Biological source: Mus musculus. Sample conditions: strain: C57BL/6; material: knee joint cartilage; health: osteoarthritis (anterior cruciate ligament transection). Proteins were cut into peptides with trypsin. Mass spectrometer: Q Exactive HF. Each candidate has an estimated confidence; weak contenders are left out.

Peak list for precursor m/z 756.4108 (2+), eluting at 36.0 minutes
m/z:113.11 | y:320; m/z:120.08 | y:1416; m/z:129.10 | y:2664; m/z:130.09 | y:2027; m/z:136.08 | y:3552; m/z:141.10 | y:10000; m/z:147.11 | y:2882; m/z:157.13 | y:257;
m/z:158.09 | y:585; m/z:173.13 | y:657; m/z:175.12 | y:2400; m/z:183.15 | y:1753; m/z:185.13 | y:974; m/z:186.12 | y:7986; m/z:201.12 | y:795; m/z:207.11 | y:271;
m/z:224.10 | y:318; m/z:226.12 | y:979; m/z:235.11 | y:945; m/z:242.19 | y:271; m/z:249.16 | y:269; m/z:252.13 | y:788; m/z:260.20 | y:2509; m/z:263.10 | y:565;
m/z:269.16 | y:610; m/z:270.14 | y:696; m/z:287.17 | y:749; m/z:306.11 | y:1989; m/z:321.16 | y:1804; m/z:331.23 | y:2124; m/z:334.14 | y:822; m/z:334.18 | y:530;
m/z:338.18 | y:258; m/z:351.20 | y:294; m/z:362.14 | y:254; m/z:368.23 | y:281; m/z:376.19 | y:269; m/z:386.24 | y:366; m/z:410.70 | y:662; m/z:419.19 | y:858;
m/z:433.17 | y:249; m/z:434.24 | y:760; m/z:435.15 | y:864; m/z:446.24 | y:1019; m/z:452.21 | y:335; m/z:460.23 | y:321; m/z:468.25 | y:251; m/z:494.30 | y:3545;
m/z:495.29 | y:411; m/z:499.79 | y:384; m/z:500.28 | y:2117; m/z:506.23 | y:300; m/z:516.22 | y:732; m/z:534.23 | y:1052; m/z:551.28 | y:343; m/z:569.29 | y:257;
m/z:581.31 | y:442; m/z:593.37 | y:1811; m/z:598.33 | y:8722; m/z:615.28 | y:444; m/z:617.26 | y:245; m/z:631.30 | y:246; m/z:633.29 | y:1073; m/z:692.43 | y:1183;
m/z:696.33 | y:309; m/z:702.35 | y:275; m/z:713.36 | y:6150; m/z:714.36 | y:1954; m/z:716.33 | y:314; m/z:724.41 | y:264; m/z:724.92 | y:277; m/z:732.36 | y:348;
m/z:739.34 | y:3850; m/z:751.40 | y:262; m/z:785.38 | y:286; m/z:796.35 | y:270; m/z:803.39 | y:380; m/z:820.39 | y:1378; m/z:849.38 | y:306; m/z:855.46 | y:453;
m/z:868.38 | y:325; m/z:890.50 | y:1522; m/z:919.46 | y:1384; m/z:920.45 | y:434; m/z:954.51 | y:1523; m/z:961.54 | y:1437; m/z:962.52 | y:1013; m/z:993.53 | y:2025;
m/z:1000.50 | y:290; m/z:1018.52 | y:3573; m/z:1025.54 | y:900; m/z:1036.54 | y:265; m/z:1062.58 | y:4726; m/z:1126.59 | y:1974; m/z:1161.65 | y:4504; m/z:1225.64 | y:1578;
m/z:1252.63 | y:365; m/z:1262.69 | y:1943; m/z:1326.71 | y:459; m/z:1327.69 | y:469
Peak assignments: 147.11 -> y1; 260.20 -> y2; 331.23 -> y3; 494.30 -> y4; 593.37 -> y5; 692.43 -> y6; 954.51 -> y8; 1025.54 -> y9; 1126.59 -> y10; 1225.64 -> y11; 1326.71 -> y12; 186.12 -> b1; 287.17 -> b2; 386.24 -> b3; 820.39 -> b7; 410.70 -> b7²⁺; 919.46 -> b8; 460.23 -> b8²⁺; 1018.52 -> b9; 1252.63 -> b11; 129.10 -> y1-H2O; 130.09 -> y1-NH3; 242.19 -> y2-H2O; 890.50 -> y8-CH4SO; 961.54 -> y9-CH4SO; 1062.58 -> y10-CH4SO; 1161.65 -> y11-CH4SO; 269.16 -> b2-H2O; 270.14 -> b2-NH3; 368.23 -> b3-H2O; 855.46 -> b8-CH4SO; 1000.50 -> b9-H2O; 724.41 -> parent-CH4SO²⁺; 334.18 -> internal-VYA; 362.14 -> internal-M[Oxidation]DV; 419.19 -> internal-VTAM[Oxidation]; 433.17 -> internal-AM[Oxidation]DV; 435.15 -> internal-TAM[Oxidation]D; 136.08 -> Y immonium
Proposed peptide: [Carbamidomethyl]-KTVTAM[Oxidation]DVVYALK
Confidence: toss-up, 60%
Alternative assignments: K[Carbamidomethyl]TVTAM[Oxidation]DVVYALK, long shot, 30%